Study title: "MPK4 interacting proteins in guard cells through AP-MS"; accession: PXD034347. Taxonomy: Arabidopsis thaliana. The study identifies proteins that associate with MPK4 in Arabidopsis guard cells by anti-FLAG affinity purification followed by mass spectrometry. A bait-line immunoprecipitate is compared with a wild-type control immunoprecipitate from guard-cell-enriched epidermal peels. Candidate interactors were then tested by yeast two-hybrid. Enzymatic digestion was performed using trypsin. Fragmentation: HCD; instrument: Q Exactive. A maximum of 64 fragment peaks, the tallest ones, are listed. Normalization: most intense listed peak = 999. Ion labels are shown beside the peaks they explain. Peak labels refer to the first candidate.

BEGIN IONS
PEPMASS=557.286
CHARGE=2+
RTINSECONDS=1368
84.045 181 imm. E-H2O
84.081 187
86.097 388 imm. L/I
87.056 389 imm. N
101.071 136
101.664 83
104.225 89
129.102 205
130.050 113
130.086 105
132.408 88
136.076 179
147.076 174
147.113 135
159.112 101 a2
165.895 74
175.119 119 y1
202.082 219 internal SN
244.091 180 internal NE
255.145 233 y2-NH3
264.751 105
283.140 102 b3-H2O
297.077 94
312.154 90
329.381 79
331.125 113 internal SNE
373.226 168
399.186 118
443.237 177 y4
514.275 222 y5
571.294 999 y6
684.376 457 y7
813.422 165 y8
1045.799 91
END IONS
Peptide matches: {"VSNELGAGNPR": 0.99}
Share of listed intensity explained: 64%; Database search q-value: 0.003